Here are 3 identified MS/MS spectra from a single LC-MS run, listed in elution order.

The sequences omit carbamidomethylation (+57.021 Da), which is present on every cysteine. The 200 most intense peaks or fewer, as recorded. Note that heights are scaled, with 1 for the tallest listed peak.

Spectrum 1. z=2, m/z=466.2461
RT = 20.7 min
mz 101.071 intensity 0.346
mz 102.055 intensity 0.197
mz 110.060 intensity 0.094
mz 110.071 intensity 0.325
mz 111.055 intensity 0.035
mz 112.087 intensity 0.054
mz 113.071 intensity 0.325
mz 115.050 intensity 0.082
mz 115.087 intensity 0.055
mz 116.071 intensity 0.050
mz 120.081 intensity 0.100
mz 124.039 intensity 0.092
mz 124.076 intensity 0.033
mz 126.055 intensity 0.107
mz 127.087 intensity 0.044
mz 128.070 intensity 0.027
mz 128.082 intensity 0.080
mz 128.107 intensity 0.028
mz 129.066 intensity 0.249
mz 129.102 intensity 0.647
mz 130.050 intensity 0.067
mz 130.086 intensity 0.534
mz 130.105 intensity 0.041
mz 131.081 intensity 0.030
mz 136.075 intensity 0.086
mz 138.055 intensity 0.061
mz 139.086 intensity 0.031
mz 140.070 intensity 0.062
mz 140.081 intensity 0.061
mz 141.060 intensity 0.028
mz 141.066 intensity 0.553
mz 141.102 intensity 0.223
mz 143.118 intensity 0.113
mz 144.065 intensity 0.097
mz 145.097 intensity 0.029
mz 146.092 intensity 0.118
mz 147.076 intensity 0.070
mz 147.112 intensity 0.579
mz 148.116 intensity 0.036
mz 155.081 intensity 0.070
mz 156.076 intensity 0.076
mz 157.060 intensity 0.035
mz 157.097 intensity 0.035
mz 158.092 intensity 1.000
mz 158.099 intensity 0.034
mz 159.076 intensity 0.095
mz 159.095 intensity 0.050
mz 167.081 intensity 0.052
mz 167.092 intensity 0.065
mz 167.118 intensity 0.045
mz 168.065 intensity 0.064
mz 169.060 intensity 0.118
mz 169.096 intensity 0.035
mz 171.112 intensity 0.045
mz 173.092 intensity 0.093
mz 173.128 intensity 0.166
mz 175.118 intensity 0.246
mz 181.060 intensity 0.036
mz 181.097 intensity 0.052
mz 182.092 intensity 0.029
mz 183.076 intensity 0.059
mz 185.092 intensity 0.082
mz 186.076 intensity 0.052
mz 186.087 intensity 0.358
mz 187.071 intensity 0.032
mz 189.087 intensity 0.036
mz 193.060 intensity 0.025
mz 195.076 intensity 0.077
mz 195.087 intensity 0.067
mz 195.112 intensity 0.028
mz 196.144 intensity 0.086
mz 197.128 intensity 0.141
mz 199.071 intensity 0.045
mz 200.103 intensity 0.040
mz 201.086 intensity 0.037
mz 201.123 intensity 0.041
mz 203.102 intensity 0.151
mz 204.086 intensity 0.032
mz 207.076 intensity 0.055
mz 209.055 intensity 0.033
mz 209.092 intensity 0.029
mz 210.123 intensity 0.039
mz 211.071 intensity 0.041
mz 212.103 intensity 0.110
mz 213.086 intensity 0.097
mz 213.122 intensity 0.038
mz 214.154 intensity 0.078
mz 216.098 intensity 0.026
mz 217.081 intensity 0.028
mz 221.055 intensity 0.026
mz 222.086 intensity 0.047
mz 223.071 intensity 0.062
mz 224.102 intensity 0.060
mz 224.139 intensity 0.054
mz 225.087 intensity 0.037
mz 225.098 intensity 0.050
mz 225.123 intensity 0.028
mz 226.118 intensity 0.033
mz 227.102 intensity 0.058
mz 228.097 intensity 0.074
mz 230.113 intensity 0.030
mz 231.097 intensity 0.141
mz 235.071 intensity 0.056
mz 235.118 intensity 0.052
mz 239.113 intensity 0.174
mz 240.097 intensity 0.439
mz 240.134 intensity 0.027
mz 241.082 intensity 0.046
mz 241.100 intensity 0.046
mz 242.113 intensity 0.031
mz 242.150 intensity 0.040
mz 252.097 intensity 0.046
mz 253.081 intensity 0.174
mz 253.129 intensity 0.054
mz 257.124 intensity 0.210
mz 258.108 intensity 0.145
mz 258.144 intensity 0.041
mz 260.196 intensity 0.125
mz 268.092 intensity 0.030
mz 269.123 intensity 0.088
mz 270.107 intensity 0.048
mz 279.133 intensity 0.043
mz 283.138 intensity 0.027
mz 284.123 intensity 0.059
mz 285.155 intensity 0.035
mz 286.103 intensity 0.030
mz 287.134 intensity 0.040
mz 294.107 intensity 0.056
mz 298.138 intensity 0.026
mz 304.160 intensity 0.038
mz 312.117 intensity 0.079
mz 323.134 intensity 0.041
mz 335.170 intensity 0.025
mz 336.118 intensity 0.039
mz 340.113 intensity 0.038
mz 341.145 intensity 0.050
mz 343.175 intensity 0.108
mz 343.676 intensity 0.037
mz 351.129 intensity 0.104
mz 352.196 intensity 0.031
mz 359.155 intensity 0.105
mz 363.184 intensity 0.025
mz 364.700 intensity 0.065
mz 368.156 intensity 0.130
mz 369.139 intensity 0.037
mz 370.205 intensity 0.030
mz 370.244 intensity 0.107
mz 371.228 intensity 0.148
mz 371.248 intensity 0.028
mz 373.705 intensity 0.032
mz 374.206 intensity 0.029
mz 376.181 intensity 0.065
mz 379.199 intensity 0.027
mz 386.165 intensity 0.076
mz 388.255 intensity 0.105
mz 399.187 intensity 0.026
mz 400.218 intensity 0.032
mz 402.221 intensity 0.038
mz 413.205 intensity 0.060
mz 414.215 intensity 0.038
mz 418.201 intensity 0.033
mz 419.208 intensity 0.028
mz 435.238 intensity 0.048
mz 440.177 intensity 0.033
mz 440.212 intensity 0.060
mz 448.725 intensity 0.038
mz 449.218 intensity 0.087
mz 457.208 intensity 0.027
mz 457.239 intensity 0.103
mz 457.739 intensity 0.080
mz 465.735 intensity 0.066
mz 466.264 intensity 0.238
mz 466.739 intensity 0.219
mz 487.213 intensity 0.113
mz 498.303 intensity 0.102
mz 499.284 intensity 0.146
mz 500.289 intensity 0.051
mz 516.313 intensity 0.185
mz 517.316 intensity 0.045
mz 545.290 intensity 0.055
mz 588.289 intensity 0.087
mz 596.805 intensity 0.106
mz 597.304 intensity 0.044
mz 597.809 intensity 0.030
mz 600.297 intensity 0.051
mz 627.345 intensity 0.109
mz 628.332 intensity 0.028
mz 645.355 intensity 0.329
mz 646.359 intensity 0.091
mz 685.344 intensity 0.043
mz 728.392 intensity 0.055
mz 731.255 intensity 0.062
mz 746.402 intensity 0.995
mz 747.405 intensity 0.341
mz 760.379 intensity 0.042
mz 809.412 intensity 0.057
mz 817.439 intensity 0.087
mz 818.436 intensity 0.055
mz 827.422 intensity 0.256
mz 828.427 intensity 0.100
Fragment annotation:
a2: 158.092
y6: 746.402
y1-H2O: 129.102
y1: 147.112
y1-NH3: 130.086
b2: 186.087
immonium Q: 101.071
y6 13C: 747.405
y5: 645.355
immonium E: 102.055
y4: 516.313
y3-NH3: 371.228
y4-NH3: 499.284
internal-EQQ-H2O: 368.156
y2: 260.196
b2-NH3: 169.060
internal-TEQQ: 487.213
y5-H2O: 627.345
y3-H2O: 370.244
internal-TEQ: 359.155
y3: 388.255
prec-H2O++: 457.239
y4-H2O: 498.303
y5 13C: 646.359
b3-H2O: 269.123
y7: 817.439
prec-H2O++ 13C: 457.739
internal-EQQ: 386.165
y6-H2O++: 364.700
y6-H2O: 728.392
y7 13C: 818.436
y4-NH3 13C: 500.289
a2 13C: 159.095
internal-TEQ-H2O: 341.145
b3-NH3: 270.107
y4 13C: 517.316
y1-H2O 13C: 130.105
b3: 287.134
y1 13C: 148.116
y6++: 373.705
y7-H2O++: 400.218
internal-QQI: 370.205
y6++ 13C: 374.206
y3-H2O 13C: 371.248
y5-NH3: 628.332
Proposed sequence: NATEQQIK, 0.99
PTMs: none
Theoretical neutral mass: 930.4771 Da
Source protein: BMA-DNJ-16 (Bma-dnj-16, A0A0I9NB96)
Position in protein: 19-26

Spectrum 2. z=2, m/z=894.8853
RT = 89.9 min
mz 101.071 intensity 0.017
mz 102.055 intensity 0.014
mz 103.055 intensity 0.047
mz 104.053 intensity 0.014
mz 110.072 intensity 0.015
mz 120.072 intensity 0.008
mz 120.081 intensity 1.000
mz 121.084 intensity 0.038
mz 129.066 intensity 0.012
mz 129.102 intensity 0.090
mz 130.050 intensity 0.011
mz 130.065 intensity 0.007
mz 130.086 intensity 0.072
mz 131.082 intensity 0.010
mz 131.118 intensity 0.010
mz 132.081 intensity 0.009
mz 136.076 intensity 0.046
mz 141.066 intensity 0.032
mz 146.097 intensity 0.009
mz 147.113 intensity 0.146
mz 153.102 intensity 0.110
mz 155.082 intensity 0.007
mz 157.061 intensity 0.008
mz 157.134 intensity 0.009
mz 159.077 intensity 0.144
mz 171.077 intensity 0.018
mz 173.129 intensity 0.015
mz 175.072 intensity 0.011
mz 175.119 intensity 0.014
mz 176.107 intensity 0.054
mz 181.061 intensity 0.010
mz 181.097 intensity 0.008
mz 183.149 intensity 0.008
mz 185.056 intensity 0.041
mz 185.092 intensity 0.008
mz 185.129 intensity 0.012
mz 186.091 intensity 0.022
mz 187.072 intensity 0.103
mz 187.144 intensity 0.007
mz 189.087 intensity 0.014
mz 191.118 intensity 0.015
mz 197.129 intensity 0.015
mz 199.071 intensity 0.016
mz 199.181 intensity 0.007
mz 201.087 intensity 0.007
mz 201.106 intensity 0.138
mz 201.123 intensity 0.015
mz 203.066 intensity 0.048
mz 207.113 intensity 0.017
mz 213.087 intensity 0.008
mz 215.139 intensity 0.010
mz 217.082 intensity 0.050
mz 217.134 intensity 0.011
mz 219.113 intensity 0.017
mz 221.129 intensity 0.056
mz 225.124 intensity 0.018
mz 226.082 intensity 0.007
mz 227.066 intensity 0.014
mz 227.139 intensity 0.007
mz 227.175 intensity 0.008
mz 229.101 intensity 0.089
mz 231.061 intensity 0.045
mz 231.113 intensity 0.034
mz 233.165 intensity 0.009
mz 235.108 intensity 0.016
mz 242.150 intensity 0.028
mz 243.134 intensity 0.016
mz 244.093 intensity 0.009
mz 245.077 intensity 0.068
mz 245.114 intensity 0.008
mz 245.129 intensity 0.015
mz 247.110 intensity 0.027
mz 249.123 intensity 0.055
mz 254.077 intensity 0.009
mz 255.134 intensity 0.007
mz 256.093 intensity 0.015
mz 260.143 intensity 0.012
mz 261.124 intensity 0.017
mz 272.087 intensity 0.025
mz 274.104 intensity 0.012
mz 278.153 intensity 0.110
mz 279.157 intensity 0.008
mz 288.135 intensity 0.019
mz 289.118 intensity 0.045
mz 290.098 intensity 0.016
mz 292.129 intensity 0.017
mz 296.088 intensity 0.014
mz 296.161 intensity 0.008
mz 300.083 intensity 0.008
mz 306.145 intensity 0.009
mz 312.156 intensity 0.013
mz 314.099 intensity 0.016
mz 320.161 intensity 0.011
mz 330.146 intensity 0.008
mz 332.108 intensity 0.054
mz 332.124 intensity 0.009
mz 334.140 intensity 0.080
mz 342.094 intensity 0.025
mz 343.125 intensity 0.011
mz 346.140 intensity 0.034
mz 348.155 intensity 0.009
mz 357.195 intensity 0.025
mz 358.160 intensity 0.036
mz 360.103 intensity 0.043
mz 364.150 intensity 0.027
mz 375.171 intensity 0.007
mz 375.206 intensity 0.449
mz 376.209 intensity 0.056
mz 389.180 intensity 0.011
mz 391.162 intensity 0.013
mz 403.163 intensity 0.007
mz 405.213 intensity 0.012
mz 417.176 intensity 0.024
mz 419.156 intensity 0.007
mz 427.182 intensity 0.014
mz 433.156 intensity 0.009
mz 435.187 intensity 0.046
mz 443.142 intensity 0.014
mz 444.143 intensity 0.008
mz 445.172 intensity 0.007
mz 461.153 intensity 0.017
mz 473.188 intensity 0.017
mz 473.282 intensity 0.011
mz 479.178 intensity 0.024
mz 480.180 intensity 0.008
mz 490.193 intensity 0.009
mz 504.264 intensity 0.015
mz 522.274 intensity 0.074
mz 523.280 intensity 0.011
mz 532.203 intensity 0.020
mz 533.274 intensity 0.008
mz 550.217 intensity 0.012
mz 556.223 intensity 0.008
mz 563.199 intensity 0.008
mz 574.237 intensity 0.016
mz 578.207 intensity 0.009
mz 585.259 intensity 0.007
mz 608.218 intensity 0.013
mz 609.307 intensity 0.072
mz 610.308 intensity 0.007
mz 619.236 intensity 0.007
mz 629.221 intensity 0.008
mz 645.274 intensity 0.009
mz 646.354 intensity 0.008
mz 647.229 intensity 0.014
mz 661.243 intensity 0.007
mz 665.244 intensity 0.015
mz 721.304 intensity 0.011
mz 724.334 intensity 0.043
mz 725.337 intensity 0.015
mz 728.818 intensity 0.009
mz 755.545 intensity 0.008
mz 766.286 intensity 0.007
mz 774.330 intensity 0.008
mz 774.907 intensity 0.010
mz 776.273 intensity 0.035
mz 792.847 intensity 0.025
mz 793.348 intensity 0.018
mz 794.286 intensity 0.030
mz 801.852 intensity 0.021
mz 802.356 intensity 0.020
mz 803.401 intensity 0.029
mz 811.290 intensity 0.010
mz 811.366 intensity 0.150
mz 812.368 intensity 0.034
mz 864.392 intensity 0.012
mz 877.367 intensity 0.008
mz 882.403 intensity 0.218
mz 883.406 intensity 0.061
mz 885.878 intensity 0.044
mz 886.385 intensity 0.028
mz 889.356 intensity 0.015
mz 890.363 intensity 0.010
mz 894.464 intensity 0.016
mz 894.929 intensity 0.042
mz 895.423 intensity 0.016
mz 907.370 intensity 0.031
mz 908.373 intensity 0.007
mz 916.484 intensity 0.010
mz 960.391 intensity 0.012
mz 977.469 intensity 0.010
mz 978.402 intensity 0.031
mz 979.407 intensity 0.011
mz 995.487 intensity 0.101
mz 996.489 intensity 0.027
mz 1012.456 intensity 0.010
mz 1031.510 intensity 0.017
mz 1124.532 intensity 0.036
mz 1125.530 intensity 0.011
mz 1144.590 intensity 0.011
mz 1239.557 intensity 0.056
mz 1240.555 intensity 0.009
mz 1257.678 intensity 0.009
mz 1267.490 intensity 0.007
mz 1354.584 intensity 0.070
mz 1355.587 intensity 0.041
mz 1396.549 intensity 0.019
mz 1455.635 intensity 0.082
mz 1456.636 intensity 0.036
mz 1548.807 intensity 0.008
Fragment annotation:
immonium F: 120.081
y3: 375.206
y8: 882.403
y7: 811.366
y1: 147.113
a2: 159.077
internal-PM-CO: 201.106
y2: 278.153
b2: 187.072
y9: 995.487
y1-H2O: 129.102
internal-PM: 229.101
y13: 1455.635
b3: 334.140
y4: 522.274
y5: 609.307
y1-NH3: 130.086
y12: 1354.584
internal-DE: 245.077
y8 13C: 883.406
internal-FT-CO: 221.129
y11: 1239.557
y3 13C: 376.209
internal-FT: 249.123
internal-TDD: 332.108
internal-TD: 217.082
internal-SD: 203.066
b4: 435.187
internal-DD: 231.061
prec-H2O++: 885.878
y6: 724.334
internal-DDE: 360.103
y12 13C: 1355.587
internal-SD-H2O: 185.056
immonium F 13C: 121.084
internal-DEL: 358.160
y10: 1124.532
y13 13C: 1456.636
b7-H2O: 776.273
internal-FTD-H2O: 346.140
internal-FT-H2O: 231.113
y7 13C: 812.368
b8: 907.370
b9: 978.402
b7: 794.286
prec-H2O++ 13C: 886.385
internal-FTD: 364.150
y9 13C: 996.489
internal-SDS-H2O: 272.087
internal-DDE-H2O: 342.094
y14-H2O++: 792.847
y3-H2O: 357.195
b4-H2O: 417.176
internal-FTDD: 479.178
y14++: 801.852
b5-H2O: 532.203
y14++ 13C: 802.356
b13-H2O: 1396.549
y14-H2O++ 13C: 793.348
internal-EL-H2O: 225.124
internal-TDDE: 461.153
internal-DDEL: 473.188
internal-SF-CO: 207.113
y2-NH3: 261.124
internal-AF: 219.113
internal-TDD-H2O: 314.099
internal-EL: 243.134
internal-SDS: 290.098
internal-TD-H2O: 199.071
internal-SF: 235.108
internal-ASD-H2O: 256.093
b8-H2O: 889.356
internal-FP: 245.129
b6: 665.244
y6 13C: 725.337
internal-AF-CO: 191.118
y4-H2O: 504.264
b6-H2O: 647.229
immonium E: 102.055
internal-TD-CO: 189.087
internal-DE-H2O: 227.066
immonium M: 104.053
y2-H2O: 260.143
internal-LA: 185.129
internal-ASD: 274.104
y8-H2O: 864.392
b5: 550.217
b9-H2O: 960.391
b9 13C: 979.407
internal-FP-CO: 217.134
y10 13C: 1125.530
internal-AFT: 320.161
y4 13C: 523.280
internal-SD-CO: 175.072
y9-H2O: 977.469
b8-H2O 13C: 890.363
internal-EL-CO: 215.139
internal-LA-CO: 157.134
y11 13C: 1240.555
a3: 306.145
y2 13C: 279.157
internal-FTDD 13C: 480.180
y5 13C: 610.308
a7: 766.286
b12: 1267.490
b8 13C: 908.373
Proposed sequence: DAFTDDELASDSFPMK, 0.99
PTMs: none
Theoretical neutral mass: 1787.7560 Da

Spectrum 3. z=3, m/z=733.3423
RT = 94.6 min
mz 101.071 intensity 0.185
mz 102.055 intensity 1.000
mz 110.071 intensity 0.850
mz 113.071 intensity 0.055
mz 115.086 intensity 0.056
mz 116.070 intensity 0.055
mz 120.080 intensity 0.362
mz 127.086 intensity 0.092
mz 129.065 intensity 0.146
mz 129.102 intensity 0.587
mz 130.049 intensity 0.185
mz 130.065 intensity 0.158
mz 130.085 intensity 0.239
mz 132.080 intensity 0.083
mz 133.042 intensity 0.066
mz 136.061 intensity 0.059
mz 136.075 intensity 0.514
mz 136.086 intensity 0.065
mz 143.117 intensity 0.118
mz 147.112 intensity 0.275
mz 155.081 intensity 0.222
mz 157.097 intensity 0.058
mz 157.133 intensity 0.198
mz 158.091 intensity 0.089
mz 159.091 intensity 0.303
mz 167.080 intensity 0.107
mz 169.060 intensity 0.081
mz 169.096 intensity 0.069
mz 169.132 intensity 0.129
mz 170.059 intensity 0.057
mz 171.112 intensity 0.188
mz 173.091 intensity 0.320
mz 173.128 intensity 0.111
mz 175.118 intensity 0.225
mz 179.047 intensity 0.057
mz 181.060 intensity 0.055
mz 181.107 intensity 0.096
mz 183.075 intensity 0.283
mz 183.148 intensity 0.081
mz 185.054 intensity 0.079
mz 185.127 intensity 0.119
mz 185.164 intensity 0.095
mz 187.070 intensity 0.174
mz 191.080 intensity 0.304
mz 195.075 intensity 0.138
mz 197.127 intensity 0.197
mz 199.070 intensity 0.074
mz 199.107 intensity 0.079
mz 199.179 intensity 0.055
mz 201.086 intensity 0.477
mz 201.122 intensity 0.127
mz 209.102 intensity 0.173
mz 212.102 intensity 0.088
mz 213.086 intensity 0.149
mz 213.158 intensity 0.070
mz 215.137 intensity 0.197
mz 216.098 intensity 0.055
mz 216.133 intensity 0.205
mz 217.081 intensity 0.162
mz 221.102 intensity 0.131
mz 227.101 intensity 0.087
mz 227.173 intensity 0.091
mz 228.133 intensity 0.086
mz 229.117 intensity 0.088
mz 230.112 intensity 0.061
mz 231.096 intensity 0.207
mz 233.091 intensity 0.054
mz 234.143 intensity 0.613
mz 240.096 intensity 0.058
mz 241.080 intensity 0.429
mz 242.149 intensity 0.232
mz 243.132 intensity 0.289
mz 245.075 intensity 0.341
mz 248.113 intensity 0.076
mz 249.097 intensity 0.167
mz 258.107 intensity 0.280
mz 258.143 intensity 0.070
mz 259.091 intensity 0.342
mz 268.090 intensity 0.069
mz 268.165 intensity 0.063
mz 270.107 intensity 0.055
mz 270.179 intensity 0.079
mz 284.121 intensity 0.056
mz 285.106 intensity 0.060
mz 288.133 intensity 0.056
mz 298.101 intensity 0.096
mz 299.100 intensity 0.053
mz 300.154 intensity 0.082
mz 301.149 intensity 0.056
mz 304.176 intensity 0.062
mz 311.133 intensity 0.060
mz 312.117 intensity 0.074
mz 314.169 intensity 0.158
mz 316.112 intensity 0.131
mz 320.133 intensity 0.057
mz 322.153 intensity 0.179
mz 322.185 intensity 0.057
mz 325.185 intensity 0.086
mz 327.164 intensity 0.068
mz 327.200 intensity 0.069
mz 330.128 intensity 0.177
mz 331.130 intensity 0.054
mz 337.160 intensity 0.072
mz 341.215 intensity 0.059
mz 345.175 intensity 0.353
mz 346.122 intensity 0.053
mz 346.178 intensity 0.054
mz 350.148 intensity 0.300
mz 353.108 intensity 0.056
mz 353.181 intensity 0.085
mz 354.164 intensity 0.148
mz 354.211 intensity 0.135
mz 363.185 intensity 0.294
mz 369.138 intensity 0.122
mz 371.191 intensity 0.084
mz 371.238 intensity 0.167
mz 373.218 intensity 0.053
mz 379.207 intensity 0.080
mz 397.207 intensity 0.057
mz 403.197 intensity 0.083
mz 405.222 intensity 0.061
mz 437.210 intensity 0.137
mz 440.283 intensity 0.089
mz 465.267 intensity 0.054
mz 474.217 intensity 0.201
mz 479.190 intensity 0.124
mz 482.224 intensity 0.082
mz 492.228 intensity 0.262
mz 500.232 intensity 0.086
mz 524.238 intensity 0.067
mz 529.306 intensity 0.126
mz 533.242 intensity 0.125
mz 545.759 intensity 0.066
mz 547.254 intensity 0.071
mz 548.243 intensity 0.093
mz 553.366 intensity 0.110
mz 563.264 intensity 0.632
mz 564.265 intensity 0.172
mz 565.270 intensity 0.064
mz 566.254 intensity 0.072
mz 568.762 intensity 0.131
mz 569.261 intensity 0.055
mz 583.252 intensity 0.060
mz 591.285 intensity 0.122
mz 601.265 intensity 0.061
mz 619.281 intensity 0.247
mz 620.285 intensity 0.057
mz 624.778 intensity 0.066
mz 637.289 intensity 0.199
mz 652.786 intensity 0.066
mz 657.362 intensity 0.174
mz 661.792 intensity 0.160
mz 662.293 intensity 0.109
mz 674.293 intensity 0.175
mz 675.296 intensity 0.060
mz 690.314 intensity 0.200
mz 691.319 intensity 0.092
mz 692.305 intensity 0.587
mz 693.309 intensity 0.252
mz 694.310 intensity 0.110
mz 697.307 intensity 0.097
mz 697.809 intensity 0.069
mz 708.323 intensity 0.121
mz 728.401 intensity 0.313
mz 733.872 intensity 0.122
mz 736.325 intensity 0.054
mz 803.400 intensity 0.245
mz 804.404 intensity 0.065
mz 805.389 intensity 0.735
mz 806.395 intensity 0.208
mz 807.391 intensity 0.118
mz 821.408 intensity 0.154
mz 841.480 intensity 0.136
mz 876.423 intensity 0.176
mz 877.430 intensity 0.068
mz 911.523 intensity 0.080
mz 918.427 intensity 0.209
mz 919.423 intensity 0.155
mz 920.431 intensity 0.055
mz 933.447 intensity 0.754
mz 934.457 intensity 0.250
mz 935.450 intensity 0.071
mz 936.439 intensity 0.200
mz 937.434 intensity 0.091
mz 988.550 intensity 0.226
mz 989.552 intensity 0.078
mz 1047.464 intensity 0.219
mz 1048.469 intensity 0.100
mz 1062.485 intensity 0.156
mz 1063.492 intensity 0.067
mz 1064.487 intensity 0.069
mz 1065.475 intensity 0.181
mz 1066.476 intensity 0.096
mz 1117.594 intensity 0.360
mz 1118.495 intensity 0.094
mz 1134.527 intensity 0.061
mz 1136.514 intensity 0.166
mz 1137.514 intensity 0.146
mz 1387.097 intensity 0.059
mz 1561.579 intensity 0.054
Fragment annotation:
a1: 102.055
immonium H: 110.071
y9: 933.447
y7: 805.389
y5: 563.264
y2: 234.143
y1-H2O: 129.102
y6: 692.305
internal-EA: 201.086
b2-H2O: 241.080
y3-H2O: 345.175
b2: 259.091
internal-DE: 245.075
y3-H2O++: 173.091
y3: 363.185
internal-EL: 243.132
internal-EA-H2O: 183.075
internal-AEG: 258.107
y1: 147.112
y4: 492.228
y6 13C: 693.309
y9 13C: 934.457
b5-H2O: 619.281
b7-H2O: 803.400
y1-NH3: 130.085
internal-LQ: 242.149
b9-H2O: 1047.464
y7 13C: 806.395
a2: 231.096
y2-H2O: 216.133
y4-H2O: 474.217
b6-H2O: 690.314
b8: 936.439
b5: 637.289
internal-AL-CO: 157.133
internal-EL-CO: 215.137
immonium Q: 101.071
b9: 1065.475
internal-EAE: 330.128
y8: 876.423
y6-H2O: 674.293
internal-EG: 187.070
internal-HA: 209.102
y5 13C: 564.265
b10: 1136.514
internal-ES: 217.081
b12++: 661.792
internal-ALE: 314.169
y10: 1062.485
b7: 821.408
b3-H2O: 354.164
internal-GA: 129.065
b10 13C: 1137.514
internal-HALD: 437.210
internal-DEA: 316.112
b10++: 568.762
internal-LD-CO: 201.122
b9++: 533.242
b6: 708.323
internal-AL: 185.127
y7 13C2: 807.391
y6 13C2: 694.310
b12++ 13C: 662.293
b9-H2O 13C: 1048.469
b13++: 697.307
internal-HA-CO: 181.107
b9 13C: 1066.476
internal-DEA-H2O: 298.101
b10-H2O: 1118.495
b6-H2O 13C: 691.319
b8 13C: 937.434
internal-LD: 229.117
b4: 500.232
internal-ELQ-H2O: 353.181
internal-ELQ: 371.191
y7++: 403.197
internal-ALD: 300.154
b4-H2O: 482.224
internal-EG-H2O: 169.060
internal-LQH: 379.207
internal-EAE-H2O: 312.117
internal-ES-H2O: 199.070
internal-QHA: 337.160
b13++ 13C: 697.809
y10 13C2: 1064.487
y8 13C: 877.430
b9-H2O++: 524.238
y10 13C: 1063.492
b12-H2O++: 652.786
b7-H2O 13C: 804.404
y5 13C2: 565.270
y6-H2O 13C: 675.296
internal-AEG-H2O: 240.096
b5-H2O 13C: 620.285
internal-HAL: 322.185
b10++ 13C: 569.261
y3-H2O 13C: 346.178
internal-EAE 13C: 331.130
internal-EES: 346.122
Proposed sequence: EELQHALDEAEGALEAEESK, 0.99
PTMs: none
Theoretical neutral mass: 2197.0023 Da

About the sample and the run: The sample comes from Brugia malayi. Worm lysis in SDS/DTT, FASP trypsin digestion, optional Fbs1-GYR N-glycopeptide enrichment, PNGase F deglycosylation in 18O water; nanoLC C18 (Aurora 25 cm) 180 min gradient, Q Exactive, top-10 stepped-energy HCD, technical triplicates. Conditions of this sample: material: microfilariae; time: microfilariae; treatment: PNGase F deglycosylation in 18O water; extract: total tryptic peptides (no enrichment). The protease used was trypsin. MS instrument: Q Exactive | fragmentation: HCD.